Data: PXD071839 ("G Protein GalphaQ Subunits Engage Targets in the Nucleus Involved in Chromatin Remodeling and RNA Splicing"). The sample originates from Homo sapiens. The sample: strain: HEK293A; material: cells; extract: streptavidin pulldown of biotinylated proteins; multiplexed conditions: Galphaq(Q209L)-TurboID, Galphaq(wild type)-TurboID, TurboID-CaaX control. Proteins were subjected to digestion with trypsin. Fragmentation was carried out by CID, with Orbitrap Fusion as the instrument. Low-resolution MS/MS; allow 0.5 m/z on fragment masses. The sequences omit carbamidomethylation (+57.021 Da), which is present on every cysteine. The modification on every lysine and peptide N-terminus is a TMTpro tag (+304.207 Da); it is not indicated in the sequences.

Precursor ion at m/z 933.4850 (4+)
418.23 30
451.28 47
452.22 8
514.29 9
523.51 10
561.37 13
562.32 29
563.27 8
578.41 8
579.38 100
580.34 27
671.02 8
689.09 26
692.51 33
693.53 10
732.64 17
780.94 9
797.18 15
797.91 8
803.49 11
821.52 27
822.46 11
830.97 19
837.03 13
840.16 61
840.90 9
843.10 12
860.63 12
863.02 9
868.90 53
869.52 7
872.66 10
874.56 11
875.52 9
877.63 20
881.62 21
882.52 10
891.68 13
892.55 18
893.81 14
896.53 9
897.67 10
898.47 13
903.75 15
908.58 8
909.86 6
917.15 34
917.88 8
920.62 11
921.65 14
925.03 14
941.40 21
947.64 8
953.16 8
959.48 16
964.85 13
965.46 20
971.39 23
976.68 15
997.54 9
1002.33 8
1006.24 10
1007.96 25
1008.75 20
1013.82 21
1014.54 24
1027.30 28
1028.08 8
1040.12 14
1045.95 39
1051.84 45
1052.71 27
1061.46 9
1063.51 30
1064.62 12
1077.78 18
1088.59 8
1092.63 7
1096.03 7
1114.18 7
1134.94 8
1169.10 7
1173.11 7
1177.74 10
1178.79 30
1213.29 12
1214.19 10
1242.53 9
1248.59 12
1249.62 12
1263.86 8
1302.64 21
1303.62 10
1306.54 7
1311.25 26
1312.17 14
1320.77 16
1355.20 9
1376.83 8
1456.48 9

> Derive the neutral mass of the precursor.
3729.911 Da [(m/z − 1.00728) × 4].

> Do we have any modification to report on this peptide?
The answer is no.

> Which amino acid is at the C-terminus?
Lysine, written K.

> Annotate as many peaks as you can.
- 579.38: y2
- 840.16: b13++
- 451.28: y1
- 917.15: b15-H2O++
- 692.51: y3
- 418.23: b1
- 1063.51: b7
- 562.32: y2-NH3
- 1027.30: y16++
- 821.52: y4
- 580.34: y2 isotope
- 1077.78: y17++
- 892.55: y5
- 976.68: y15++
- 561.37: y2-H2O
- 1248.59: b9
- 1249.62: b9 isotope
- 1064.62: b7 isotope
- 1213.29: b20++
- 822.46: y4 isotope
- 803.49: y4-H2O
- 1177.74: b19++
- 693.53: y3 isotope
- 1006.24: b16++
- 1263.86: b21++
- 563.27: y2-NH3 isotope
- 452.22: y1 isotope
- 1376.83: b10
- 1092.63: y7

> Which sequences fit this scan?
LPSSSTWGQQSNTTACQSQATLSLAEIQK (99%)

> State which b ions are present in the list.
b1, b7, b9, b10, b13, b16, b19, b20 and b21.

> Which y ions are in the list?
y1, y2, y3, y4, y5, y7, y15, y16 and y17.

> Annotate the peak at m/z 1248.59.
Ion b9 is the peak at m/z 1248.59: the first 9 residues (LPSSSTWGQ), charge 1+.

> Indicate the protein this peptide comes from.
GRB10-interacting GYF protein 2 (GIGYF2, Q6Y7W6), residues 923 to 951.